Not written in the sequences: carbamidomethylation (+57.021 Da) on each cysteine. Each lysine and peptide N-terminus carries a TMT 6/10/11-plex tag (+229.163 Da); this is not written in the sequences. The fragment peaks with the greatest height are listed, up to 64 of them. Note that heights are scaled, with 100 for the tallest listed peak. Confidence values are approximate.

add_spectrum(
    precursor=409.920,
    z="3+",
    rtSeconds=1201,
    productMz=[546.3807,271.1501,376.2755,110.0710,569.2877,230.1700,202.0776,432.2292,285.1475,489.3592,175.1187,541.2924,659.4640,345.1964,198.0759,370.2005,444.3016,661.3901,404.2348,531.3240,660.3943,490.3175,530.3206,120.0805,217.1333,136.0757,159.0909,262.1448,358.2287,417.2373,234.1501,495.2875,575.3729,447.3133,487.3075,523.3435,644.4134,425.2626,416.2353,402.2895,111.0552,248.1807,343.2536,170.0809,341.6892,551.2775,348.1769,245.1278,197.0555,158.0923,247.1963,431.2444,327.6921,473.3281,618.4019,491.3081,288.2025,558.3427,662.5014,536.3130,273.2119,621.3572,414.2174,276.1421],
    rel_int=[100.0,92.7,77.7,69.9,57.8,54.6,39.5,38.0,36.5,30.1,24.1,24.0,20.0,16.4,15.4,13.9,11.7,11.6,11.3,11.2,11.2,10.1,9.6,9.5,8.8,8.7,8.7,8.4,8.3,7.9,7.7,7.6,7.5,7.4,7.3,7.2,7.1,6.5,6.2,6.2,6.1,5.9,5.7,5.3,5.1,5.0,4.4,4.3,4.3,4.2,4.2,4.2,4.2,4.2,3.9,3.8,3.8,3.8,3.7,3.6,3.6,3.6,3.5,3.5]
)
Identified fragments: 376.2755 y1 +K, 489.3592 y2 +L, 546.3807 y3 +G, 659.4640 y4 +L, 345.1964 b1 +D, 432.2292 b2 +S, 569.2877 b3 +H, 285.1475 b3²⁺, 341.6892 b4²⁺ +L, 370.2005 b5²⁺ +G, 414.2174 b2-H2O, 551.2775 b3-H2O, 276.1421 b3-H2O²⁺, 404.2348 a2, 541.2924 a3, 110.0710 imm H, 230.1700 cleaved tag
Ranked matches:
  DSHLGLK | 0.99
PTMs: only the fixed ones
Chemical formula: C49[13C]8H96N12[15N]2O15
Monoisotopic mass: 1226.7389 Da
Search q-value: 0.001

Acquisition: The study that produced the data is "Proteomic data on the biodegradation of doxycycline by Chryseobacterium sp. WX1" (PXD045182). Organism(s): Chryseobacterium sp. P567. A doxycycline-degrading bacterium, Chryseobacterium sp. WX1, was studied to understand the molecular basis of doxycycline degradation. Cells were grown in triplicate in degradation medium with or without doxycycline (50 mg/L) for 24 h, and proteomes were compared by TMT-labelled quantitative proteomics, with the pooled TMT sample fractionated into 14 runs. Enzyme: trypsin. Spectra were recorded on Orbitrap Exploris 480 using HCD fragmentation.